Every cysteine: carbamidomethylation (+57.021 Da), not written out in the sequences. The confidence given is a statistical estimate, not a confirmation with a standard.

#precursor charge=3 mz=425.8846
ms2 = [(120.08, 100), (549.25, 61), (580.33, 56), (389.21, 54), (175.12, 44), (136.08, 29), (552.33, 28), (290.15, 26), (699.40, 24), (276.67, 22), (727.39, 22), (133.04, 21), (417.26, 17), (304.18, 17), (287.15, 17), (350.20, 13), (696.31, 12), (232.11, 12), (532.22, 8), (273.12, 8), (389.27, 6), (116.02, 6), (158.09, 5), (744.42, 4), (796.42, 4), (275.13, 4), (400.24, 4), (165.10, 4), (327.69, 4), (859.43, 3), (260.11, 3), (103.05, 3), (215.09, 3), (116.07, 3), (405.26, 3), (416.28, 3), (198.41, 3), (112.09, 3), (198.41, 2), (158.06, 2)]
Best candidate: FRLYFCVDR 0.99
PTMs: only the fixed ones
Elemental formula: C59H86N16O14S
Calculated mass: 1274.6230 Da
Error: +7.0 ppm
Explained intensity: 87%
Protein: Insulin receptor substrate 4 (IRS4, O14654)
Position in protein: 653-661
Taxon: Homo sapiens
Annotation:
- 112.09: imm R-NH3
- 120.08: imm F
- 133.04: imm C(cam)
- 136.08: imm Y
- 158.09: y1-NH3
- 175.12: y1
- 232.11: CV-CO internal
- 260.11: CV internal
- 273.12: y2-NH3
- 275.13: y4²⁺
- 287.15: b2-NH3
- 290.15: y2
- 304.18: b2
- 389.21: y3
- 389.27: a3
- 400.24: b3-NH3
- 417.26: b3
- 532.22: y4-NH3
- 549.25: y4
- 552.33: a4
- 580.33: b4
- 696.31: y5
- 699.40: a5
- 727.39: b5

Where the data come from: Sample species: Homo sapiens. The study maps arginine methylation sites across the human proteome in HEK293 cells. Methyl-arginine peptides were enriched from lysates prepared with guanidine hydrochloride or RIPA buffer in two experiments, each fractionated into 14 fractions. SILAC experiments compared knockdown of PRMT1, PRMT4 or PRMT5, or treatment with an EPZ PRMT inhibitor, against control cells at proteome and methyl-peptide level. The proteins had been digested by trypsin. Fragmentation mode: HCD.